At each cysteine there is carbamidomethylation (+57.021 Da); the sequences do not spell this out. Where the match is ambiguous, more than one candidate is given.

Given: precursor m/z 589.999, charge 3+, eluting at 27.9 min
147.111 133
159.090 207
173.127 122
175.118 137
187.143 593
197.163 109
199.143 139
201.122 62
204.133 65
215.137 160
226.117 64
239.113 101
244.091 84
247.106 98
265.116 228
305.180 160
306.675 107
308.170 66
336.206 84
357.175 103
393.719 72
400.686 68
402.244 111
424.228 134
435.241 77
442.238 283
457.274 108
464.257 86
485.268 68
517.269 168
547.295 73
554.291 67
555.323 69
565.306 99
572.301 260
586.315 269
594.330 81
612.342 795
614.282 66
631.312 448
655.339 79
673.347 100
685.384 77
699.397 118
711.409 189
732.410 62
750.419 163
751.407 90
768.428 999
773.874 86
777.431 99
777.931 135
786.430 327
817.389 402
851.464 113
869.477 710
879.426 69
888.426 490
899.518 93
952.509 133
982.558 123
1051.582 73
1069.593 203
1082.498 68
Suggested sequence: TIKNEISLTGVGLHTGK - confident
Modifications: none
Calculated mass: 1766.9890 Da
Explained intensity: 64%
Protein match: Multifunctional fusion protein (fabZ, A5FFU1)
Location: 9-25
Precursor neutral mass: 1766.975 Da
Fragment assignments: y8 (768.428); y6 (612.342); y9 (869.477); a2 (187.143); b7 (786.430); y4 (442.238); b5 (586.315); y11 (1069.593); y7 (711.409); y8-H2O (750.419); y3 (305.180); b2 (215.137); y15++ iso1 (777.931); y4-H2O (424.228); y1 (147.111); y10 (982.558); int IS-CO (173.127); b6 (699.397); y9-H2O (851.464); b4 (457.274); y6++ (306.675); int NEI (357.175); int HT (239.113); y15++ (777.431); b8 (899.518); y8-NH3 (751.407); int NE (244.091); y6-H2O (594.330); y9++ (435.241); y11-H2O (1051.582); b7++ (393.719); y5 (555.323); int IKNE (485.268); int GLH (308.170); y2 (204.133); b14++ (732.410); int IS (201.122)

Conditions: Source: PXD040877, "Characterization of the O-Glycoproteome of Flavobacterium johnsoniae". The analysed material came from Flavobacterium johnsoniae UW101. Sample details: strain: UW101; material: soluble fraction; extract: SDS-PAGE gel bands, trypsin digest. Digest: trypsin. Run on Orbitrap Fusion Lumos.